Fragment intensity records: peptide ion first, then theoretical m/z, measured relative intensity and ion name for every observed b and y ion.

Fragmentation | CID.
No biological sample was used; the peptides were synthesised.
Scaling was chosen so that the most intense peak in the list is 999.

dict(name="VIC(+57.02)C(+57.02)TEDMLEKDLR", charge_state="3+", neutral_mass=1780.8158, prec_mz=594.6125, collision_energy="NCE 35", MZ=[175.119, 202.119, 213.160, 266.166, 288.203, 330.687, 373.190, 387.229, 403.230, 452.750, 510.263, 531.325, 533.221, 625.308, 660.367, 690.304, 705.324, 747.817, 763.311, 773.452, 785.339, 804.359, 841.881, 878.338, 904.492, 1009.379, 1019.519, 1122.463, 1148.562, 1249.609], intensity=[3, 1, 45, 2, 16, 4, 30, 6, 4, 21, 12, 17, 9, 29, 7, 4, 152, 24, 9, 6, 999, 14, 44, 10, 3, 2, 4, 1, 1, 1], label=["y1", "y3^2", "b2", "y4^2", "y2", "y5^2", "b3", "y6^2", "y3", "y7^2", "y8^2", "y4", "b4", "y10^2", "y5", "b11^2", "y11^2", "b12^2", "b6", "y6", "y12^2", "b13^2", "y13^2", "b7", "y7", "b8", "y8", "b9", "y9", "y10"])

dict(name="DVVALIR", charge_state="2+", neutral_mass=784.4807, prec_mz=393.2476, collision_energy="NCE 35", MZ=[175.119, 215.103, 236.666, 286.200, 288.203, 314.171, 335.734, 385.208, 401.287, 472.324, 498.292, 571.393, 611.376], intensity=[23, 433, 2, 70, 66, 207, 5, 83, 115, 414, 61, 999, 25], label=["y1", "b2", "y4^2", "y5^2", "y2", "b3", "y6^2", "b4", "y3", "y4", "b5", "y5", "b6"])

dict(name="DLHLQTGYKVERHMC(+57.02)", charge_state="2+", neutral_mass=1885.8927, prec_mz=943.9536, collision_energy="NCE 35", MZ=[310.089, 366.177, 383.198, 447.148, 479.261, 480.231, 578.311, 590.273, 603.249, 607.320, 640.797, 704.827, 708.367, 732.292, 761.369, 765.389, 789.413, 829.898, 831.360, 854.933, 886.440, 928.452], intensity=[6, 158, 6, 49, 100, 21, 18, 18, 171, 93, 13, 23, 72, 166, 130, 140, 144, 361, 192, 725, 999, 146], label=["y2", "b3", "b7^2", "y3", "b4", "y7^2", "b10^2", "y9^2", "y4", "b5", "y10^2", "y11^2", "b6", "y5", "y12^2", "b7", "b13^2", "y13^2", "y6", "b14^2", "y14^2", "b8"])

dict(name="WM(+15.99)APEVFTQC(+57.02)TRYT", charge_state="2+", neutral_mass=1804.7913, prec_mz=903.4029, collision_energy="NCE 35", MZ=[283.129, 334.122, 405.159, 439.230, 465.211, 502.212, 540.278, 588.279, 631.254, 700.308, 701.327, 730.323, 736.846, 762.342, 810.363, 828.367, 843.874, 877.391, 929.415, 978.439, 1076.483, 1106.498, 1175.551, 1266.528, 1304.594, 1367.576, 1401.647, 1472.684, 1523.677, 1619.719], intensity=[13, 224, 273, 92, 5, 14, 122, 8, 77, 349, 288, 369, 480, 330, 211, 353, 701, 291, 534, 74, 727, 109, 250, 55, 37, 34, 999, 698, 26, 11], label=["y2", "b2", "b3", "y3", "y7^2", "b4", "y4", "y9^2", "b5", "y5", "y11^2", "b6", "y12^2", "b12^2", "y13^2", "y6", "b13^2", "b7", "y7", "b8", "y8", "b9", "y9", "b10", "y10", "b11", "y11", "y12", "b12", "y13"])

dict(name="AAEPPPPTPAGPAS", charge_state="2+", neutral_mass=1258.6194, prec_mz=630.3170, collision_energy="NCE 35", MZ=[272.124, 274.140, 331.161, 369.177, 402.198, 466.230, 499.251, 563.282, 600.299, 660.335, 697.352, 761.383, 794.404, 858.436, 891.457, 929.473, 986.494, 988.510, 1083.547, 1117.552, 1154.584], intensity=[190, 25, 48, 42, 3, 260, 527, 147, 37, 26, 152, 539, 377, 5, 114, 115, 79, 999, 1, 2, 6], label=["b3", "y3", "y4", "b4", "y5", "b5", "y6", "b6", "y7", "b7", "y8", "b8", "y9", "b9", "y10", "b10", "b11", "y11", "b12", "y12", "b13"])

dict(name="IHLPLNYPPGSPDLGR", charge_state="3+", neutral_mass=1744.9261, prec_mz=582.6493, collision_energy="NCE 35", MZ=[173.116, 175.119, 231.147, 232.140, 251.150, 279.156, 322.672, 345.224, 351.182, 364.234, 399.709, 426.242, 448.235, 461.287, 474.769, 523.295, 529.767, 551.806, 557.304, 574.371, 586.788, 595.322, 643.330, 644.336, 688.414, 691.857, 701.358, 701.362, 748.399, 757.904, 786.414, 798.410, 816.928, 851.477, 895.463, 948.530, 1045.583, 1058.526, 1172.569, 1189.636, 1514.800], intensity=[3, 12, 4, 2, 10, 10, 10, 21, 6, 15, 10, 107, 999, 27, 205, 28, 118, 52, 92, 108, 7, 69, 20, 11, 70, 17, 27, 27, 16, 13, 14, 271, 15, 432, 116, 7, 1, 1, 1, 5, 1], label=["y3^2", "y1", "b4^2", "y2", "b2", "y5^2", "y6^2", "y3", "y7^2", "b3", "y8^2", "b7^2", "y9^2", "b4", "b8^2", "b9^2", "y10^2", "b10^2", "y5", "b5", "y11^2", "b11^2", "y12^2", "y6", "b6", "y13^2", "y7", "b13^2", "y14^2", "b14^2", "b15^2", "y8", "y15^2", "b7", "y9", "b8", "b9", "y10", "y11", "b11", "b14"])

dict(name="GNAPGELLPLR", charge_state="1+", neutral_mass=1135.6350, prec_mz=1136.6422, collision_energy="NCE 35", MZ=[340.162, 385.256, 397.183, 498.340, 526.226, 611.424, 639.310, 740.466, 752.394, 797.488, 849.446, 894.541, 962.531, 965.578, 1079.621], intensity=[5, 283, 244, 155, 15, 999, 119, 62, 281, 37, 11, 875, 51, 407, 58], label=["b4", "y3", "b5", "y4", "b6", "y5", "b7", "y6", "b8", "y7", "b9", "y8", "b10", "y9", "y10"])

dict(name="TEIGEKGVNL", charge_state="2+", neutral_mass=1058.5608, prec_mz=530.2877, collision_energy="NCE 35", MZ=[231.098, 246.145, 329.674, 330.190, 344.182, 345.213, 358.185, 401.203, 402.235, 407.719, 415.243, 464.740, 479.764, 530.246, 530.330, 658.341, 659.372, 715.362, 716.394, 814.430, 829.478, 928.473, 958.520], intensity=[540, 134, 6, 6, 153, 32, 6, 40, 32, 11, 163, 411, 30, 1, 1, 30, 62, 29, 609, 285, 999, 78, 4], label=["b2", "y2", "b6^2", "y6^2", "b3", "y3", "b7^2", "b4", "y4", "b8^2", "y8^2", "b9^2", "y9^2", "b5", "y5", "b6", "y6", "b7", "y7", "b8", "y8", "b9", "y9"])

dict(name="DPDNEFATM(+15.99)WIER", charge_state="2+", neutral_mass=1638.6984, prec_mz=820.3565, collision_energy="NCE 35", MZ=[304.162, 328.114, 417.246, 426.208, 442.157, 461.726, 535.260, 571.199, 603.325, 656.803, 714.317, 718.268, 750.360, 762.843, 789.305, 851.408, 890.353, 922.445, 1037.388, 1069.514, 1198.556, 1223.467, 1312.599, 1336.551, 1427.626, 1465.594], intensity=[185, 66, 155, 9, 75, 7, 10, 497, 539, 55, 46, 452, 319, 216, 480, 769, 168, 922, 159, 999, 250, 120, 156, 176, 39, 131], label=["y2", "b3", "y3", "y6^2", "b4", "y7^2", "y8^2", "b5", "y4", "y10^2", "y11^2", "b6", "y5", "y12^2", "b7", "y6", "b8", "y7", "b9", "y8", "y9", "b10", "y10", "b11", "y11", "b12"])

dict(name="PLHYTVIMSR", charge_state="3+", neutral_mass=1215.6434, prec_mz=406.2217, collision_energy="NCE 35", MZ=[175.119, 197.099, 211.144, 253.641, 262.151, 303.176, 306.661, 353.699, 356.195, 393.191, 412.737, 478.257, 503.761, 506.276, 511.266, 560.303, 605.344, 612.314, 706.392, 711.382, 824.466, 869.455], intensity=[54, 71, 12, 326, 213, 56, 432, 57, 428, 999, 44, 87, 29, 840, 153, 70, 182, 250, 5, 398, 58, 10], label=["y1", "y3^2", "b2", "y4^2", "y2", "y5^2", "b5^2", "y6^2", "b6^2", "y3", "b7^2", "b8^2", "y8^2", "y4", "b4", "y9^2", "y5", "b5", "y6", "b6", "b7", "y7"])

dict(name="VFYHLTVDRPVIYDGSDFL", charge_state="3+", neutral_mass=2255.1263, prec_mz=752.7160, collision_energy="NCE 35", MZ=[247.144, 279.170, 381.203, 394.197, 410.207, 481.229, 488.250, 538.251, 547.266, 566.301, 641.327, 653.278, 660.350, 664.362, 698.841, 761.398, 802.435, 816.341, 855.441, 860.466, 888.459, 923.970, 929.425, 931.975, 975.493, 1005.502, 1028.494, 1125.546, 1131.595, 1281.647, 1327.716, 1440.800, 1709.875], intensity=[11, 276, 2, 43, 1, 11, 10, 111, 9, 165, 10, 168, 618, 454, 18, 9, 999, 230, 2, 628, 317, 30, 79, 660, 47, 26, 3, 18, 27, 5, 5, 15, 1], label=["b2", "y2", "b6^2", "y3", "b3", "y4", "b8^2", "y5", "b4", "b9^2", "y11^2", "y6", "b5", "b11^2", "y12^2", "b6", "b13^2", "y7", "y15^2", "b7", "b15^2", "y16^2", "y8", "b16^2", "b8", "y17^2", "y9", "y10", "b9", "y11", "b11", "b12", "y15"])